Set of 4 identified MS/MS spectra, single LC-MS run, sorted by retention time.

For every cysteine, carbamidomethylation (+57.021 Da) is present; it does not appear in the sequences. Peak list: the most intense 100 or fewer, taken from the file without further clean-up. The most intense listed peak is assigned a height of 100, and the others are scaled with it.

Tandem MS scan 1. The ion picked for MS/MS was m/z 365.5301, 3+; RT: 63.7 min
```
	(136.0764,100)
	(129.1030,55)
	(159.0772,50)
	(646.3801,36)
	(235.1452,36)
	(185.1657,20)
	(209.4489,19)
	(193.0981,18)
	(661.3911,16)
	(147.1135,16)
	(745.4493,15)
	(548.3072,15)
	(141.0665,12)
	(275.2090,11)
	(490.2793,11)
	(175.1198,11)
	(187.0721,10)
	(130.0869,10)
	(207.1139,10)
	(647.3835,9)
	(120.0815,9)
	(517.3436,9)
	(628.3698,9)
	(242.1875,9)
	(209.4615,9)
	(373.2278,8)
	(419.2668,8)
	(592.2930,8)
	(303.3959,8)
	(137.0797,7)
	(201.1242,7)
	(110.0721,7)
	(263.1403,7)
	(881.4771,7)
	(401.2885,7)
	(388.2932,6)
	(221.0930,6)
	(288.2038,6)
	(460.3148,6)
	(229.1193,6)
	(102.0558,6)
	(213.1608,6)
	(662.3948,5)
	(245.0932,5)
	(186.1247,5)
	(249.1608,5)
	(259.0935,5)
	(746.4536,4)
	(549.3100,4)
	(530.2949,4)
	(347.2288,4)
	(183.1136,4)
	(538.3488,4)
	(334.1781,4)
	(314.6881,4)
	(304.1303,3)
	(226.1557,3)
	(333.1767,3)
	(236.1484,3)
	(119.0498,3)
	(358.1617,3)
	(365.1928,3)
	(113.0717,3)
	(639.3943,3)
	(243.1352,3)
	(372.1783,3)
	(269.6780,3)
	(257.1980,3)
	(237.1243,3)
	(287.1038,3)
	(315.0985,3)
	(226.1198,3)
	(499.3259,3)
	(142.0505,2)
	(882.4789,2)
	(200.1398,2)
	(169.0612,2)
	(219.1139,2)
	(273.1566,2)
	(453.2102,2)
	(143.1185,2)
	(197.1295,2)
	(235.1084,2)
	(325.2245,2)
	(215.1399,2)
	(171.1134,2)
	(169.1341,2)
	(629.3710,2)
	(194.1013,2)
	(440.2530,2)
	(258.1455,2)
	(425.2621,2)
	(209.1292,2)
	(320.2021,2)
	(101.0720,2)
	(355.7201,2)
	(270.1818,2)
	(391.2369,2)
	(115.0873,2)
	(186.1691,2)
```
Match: DAYVEELKK [0.99]
What each peak is: Y immonium (136.08); y1-H2O (129.10); a2 (159.08); y5 (646.38); y1 (147.11); y6 (745.45); y2 (275.21); y8^2 (490.28); b2 (187.07); y1-NH3 (130.09); y5 M+1 (647.38); y5-H2O (628.37); y6^2 (373.23); Y immonium M+1 (137.08); y3 (388.29); E immonium (102.06); y6 M+1 (746.45); AYV internal (334.18); y5-H2O^2 (314.69); VEE internal (358.16); EEL internal (372.18); y2-H2O (257.20); y4-H2O (499.33); b2-H2O (169.06); y5-H2O M+1 (629.37)

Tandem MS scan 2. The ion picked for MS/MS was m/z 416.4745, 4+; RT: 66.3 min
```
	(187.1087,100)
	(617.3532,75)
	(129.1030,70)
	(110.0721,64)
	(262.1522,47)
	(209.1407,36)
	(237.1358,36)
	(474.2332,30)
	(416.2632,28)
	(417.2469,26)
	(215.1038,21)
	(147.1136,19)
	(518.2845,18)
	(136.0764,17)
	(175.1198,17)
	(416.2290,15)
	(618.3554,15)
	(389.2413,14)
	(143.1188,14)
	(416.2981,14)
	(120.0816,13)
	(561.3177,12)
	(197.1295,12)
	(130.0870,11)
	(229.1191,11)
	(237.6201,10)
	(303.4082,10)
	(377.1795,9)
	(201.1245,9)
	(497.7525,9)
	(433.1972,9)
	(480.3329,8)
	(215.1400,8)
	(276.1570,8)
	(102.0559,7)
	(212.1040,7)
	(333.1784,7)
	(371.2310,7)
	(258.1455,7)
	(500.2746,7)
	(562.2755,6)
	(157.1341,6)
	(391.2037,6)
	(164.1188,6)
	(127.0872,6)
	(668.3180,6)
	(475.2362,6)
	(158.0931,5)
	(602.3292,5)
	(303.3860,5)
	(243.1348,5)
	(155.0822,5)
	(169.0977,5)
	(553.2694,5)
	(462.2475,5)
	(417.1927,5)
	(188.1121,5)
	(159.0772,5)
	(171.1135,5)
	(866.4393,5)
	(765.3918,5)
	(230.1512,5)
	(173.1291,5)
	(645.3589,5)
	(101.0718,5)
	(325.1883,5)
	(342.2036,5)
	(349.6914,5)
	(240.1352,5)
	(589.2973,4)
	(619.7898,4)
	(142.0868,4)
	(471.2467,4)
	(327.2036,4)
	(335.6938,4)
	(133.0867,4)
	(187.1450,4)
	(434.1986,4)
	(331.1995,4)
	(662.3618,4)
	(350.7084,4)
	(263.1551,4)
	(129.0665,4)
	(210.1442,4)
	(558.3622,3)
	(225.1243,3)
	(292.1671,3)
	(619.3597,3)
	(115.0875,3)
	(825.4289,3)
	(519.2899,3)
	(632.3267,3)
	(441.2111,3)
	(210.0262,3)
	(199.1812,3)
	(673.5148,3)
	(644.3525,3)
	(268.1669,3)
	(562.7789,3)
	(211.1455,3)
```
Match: HVPNLHVTYKPDSR [0.99]
What each peak is: H immonium (110.07); y2 (262.15); a2 (209.14); b2 (237.14); y4 (474.23); Y immonium (136.08); y1 (175.12); b5 (561.32); y4^2 (237.62); y3 (377.18); y11^4 (333.18); y4 M+1 (475.24); y1-NH3 (158.09); y5 (602.33); PNLH internal (462.25); y7 (866.44); y6 (765.39); PNL internal (325.19); b6^2 (349.69); PNLHVT internal (662.36); y2 M+1 (263.16); a2 M+1 (210.14)

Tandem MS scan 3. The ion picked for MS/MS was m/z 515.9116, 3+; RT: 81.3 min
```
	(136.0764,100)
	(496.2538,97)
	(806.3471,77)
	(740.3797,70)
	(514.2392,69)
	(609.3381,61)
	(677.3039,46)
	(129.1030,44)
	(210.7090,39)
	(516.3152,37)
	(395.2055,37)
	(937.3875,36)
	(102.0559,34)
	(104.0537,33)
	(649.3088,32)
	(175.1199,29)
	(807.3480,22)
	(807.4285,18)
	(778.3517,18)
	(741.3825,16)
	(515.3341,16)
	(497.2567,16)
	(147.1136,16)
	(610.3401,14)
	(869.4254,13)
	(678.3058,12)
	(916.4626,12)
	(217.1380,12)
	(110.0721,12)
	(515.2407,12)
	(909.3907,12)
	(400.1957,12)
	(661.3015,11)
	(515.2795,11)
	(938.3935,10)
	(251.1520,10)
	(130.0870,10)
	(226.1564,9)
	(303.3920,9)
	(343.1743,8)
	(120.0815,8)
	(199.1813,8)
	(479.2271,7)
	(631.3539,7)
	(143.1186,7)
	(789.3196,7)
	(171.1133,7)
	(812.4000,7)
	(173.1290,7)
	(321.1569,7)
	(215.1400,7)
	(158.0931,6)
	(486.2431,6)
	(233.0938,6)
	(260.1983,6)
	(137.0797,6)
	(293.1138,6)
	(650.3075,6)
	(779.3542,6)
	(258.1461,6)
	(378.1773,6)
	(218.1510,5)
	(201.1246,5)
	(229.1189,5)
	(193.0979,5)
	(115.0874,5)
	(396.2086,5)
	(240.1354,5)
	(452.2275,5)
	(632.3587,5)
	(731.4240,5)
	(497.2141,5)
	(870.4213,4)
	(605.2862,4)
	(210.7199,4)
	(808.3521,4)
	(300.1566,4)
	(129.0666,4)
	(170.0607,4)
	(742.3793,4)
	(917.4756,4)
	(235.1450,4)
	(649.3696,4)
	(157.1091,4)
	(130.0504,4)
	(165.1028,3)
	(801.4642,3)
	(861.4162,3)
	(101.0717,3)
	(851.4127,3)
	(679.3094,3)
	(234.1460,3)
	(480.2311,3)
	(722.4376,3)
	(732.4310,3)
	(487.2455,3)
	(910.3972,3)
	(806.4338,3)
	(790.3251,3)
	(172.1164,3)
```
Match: RDAGNYEMITGYR [0.99]
What each peak is: Y immonium (136.08); y4 (496.25); b7 (806.35); y6 (740.38); b5 (514.24); y5 (609.34); b6 (677.30); y3 (395.21); b8 (937.39); E immonium (102.06); M immonium (104.05); a6 (649.31); y1 (175.12); b7 M+1 (807.35); a7 (778.35); y6 M+1 (741.38); y4 M+1 (497.26); y5 M+1 (610.34); y7 (869.43); b6 M+1 (678.31); b5 M+1 (515.24); a8 (909.39); b4 (400.20); b8 M+1 (938.39); b3 (343.17); y4-NH3 (479.23); b7-NH3 (789.32); y2-NH3 (321.16); IT internal (215.14); y1-NH3 (158.09); a5 (486.24); Y immonium M+1 (137.08); YE internal (293.11); a6 M+1 (650.31); a7 M+1 (779.35); y3-NH3 (378.18); y3 M+1 (396.21); b5-NH3 (497.21); y7 M+1 (870.42); b7 M+2 (808.35); AG internal (129.07); y6 M+2 (742.38); y1-H2O (157.11); AG-CO internal (101.07); y7-H2O (851.41); b6 M+2 (679.31); y4-NH3 M+1 (480.23); a5 M+1 (487.25); a8 M+1 (910.40); b7-NH3 M+1 (790.33)

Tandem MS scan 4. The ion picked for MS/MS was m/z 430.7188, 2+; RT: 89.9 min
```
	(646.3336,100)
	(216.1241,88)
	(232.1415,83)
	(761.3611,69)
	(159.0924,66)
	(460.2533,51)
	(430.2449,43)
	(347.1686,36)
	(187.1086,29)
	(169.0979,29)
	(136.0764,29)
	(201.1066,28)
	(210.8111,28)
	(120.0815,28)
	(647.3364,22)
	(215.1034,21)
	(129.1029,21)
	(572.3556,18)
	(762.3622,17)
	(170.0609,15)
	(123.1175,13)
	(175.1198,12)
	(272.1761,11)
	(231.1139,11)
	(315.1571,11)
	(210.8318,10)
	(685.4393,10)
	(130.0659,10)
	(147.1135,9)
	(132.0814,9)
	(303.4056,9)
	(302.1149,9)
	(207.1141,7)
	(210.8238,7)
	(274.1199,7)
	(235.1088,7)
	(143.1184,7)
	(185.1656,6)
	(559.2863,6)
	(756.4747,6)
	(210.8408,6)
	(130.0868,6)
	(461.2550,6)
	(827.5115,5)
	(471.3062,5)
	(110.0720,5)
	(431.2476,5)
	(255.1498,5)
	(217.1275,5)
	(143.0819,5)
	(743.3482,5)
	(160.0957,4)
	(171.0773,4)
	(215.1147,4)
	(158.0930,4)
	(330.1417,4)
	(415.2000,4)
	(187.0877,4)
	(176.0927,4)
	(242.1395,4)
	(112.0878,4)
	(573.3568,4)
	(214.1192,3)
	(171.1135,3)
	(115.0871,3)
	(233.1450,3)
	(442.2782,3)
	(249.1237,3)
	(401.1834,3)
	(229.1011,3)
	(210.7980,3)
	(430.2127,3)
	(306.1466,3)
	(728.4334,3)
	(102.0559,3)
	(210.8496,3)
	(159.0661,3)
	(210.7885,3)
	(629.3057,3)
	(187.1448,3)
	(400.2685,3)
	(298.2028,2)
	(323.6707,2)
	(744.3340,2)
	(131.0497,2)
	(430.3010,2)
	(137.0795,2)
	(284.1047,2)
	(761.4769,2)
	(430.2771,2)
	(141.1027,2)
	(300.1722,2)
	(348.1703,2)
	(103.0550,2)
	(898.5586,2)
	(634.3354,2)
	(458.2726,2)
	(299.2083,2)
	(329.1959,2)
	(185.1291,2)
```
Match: VDWLDGR [0.99]
What each peak is: y5 (646.33); y2 (232.14); y6 (761.36); W immonium (159.09); y4 (460.25); y3 (347.17); a2 (187.11); y5 M+1 (647.34); b2 (215.10); y6 M+1 (762.36); y1 (175.12); WL-CO internal (272.18); y5-NH3^2 (315.16); DW internal (302.11); DW-CO internal (274.12); y4 M+1 (461.26); y6-H2O (743.35); W immonium M+1 (160.10); y2-NH3 (215.11); y1-NH3 (158.09); y3-NH3 (330.14); DWL internal (415.20); R-NH3 immonium (112.09); y2 M+1 (233.15); b3 (401.18); y5-NH3 (629.31); y5^2 (323.67); y6-NH3 (744.33); WL internal (300.17); y3 M+1 (348.17)

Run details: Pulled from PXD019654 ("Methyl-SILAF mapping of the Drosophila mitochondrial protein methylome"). The sample was sourced from Drosophila melanogaster. Digested with trypsin. Fragmentation by HCD.